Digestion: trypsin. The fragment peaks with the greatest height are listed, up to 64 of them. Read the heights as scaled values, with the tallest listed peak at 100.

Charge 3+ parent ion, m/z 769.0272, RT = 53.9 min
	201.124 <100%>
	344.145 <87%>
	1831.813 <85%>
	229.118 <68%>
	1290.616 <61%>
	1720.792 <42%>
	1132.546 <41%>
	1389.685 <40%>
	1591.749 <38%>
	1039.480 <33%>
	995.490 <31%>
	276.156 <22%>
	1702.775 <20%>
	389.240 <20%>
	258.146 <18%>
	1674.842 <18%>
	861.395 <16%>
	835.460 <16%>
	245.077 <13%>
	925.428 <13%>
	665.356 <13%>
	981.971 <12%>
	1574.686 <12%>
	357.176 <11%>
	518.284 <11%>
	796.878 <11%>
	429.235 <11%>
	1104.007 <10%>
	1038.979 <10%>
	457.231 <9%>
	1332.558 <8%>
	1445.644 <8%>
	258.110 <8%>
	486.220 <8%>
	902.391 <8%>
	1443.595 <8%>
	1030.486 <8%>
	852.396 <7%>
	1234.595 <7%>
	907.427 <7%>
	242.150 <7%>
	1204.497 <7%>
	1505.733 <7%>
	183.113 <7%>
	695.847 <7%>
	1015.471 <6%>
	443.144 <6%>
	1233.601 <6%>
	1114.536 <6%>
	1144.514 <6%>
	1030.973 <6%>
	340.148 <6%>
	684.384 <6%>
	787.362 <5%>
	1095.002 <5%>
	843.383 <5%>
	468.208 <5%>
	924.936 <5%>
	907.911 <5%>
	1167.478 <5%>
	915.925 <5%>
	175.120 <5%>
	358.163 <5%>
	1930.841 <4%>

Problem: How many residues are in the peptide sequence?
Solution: The peptide has 20 residues.

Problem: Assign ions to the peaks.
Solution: 276.16 y2 +EK, 389.24 y3 +I, 518.28 y4 +E, 665.36 y5 +F, 835.46 y7 +GL, 995.49 y8 +C[Carbamidomethyl], 1132.55 y9 +H, 1233.60 y10 +T, 1290.62 y11 +G, 1389.69 y12 +V, 1591.75 y14 +SD, 1720.79 y15 +E, 924.94 y16 2+ +Q, 1038.98 y18 2+ +DL, 229.12 b2 +VE, 344.15 b3 +D, 457.23 b4 +L, 1015.47 b9, 258.15 y2-H2O, 1114.54 y9-H2O, 787.36 y14-H2O 2+, 1702.78 y15-H2O, 852.40 y15-NH3 2+, 1831.81 y16-NH3, 915.93 y16-H2O 2+, 1030.49 y18-NH3 2+, 1095.00 y19-NH3 2+, 201.12 a2, 429.24 a4, 242.15 internal LQ, 245.08 internal ED, 258.11 internal QE, 357.18 internal DLQ, 358.16 internal EDL, 486.22 internal EDLQ, 1234.60 y10 M+1

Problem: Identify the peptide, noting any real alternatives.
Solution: VEDLQESDVGTHC[Carbamidomethyl]GLFEIEK (prob. 0.99)

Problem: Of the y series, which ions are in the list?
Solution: y2, y3, y4, y5, y7, y8, y9, y10, y11, y12, y14, y15, y16 and y18.